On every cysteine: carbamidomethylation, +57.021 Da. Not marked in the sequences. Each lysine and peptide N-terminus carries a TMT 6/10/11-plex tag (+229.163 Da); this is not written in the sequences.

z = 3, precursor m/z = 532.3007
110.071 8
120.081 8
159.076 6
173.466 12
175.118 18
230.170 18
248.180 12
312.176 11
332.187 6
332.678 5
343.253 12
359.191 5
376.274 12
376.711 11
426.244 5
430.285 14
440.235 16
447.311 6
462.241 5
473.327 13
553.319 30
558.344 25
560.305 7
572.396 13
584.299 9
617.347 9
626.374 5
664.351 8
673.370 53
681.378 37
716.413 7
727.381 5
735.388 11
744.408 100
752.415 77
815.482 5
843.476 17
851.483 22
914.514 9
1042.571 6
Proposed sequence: LSQN[Deamidated]AVAQLQHR (95%)
PTMs: deamidation on N4 | Molecular formula: C65[13C]4H116N21[15N]O21 | Calculated mass: 1593.8790 Da | Explained intensity: 81% | Backbone bonds with an ion: 11 of 11 | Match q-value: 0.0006
Peak annotations:
110.07	imm(H)
175.12	y_1
230.17	cleaved tag
312.18	y_2
332.68	y_5-NH3++
343.25	b_1
376.71	y_6++
426.24	y_7++
430.29	b_2
440.24	y_3
553.32	y_4
558.34	b_3
664.35	y_5-NH3
673.37	b_4
681.38	y_5
716.41	a_5
727.38	b_5-NH3
735.39	y_6-NH3
744.41	b_5
752.42	y_6
815.48	a_6
843.48	b_6
851.48	y_7
914.51	b_7
1042.57	b_8

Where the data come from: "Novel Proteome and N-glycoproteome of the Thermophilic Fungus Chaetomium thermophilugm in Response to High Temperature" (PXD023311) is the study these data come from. organism=Thermochaetoides thermophila. Sample details: strain: CGMCC 3.17990; material: mycelium; medium: CCM medium; time: 3 days growth; temperature: 30, 50 and 55 °C mixed in one TMT set; fraction: 7. Digestion of the proteins employed trypsin. MS2 spectra: HCD, acquired on Q Exactive Plus.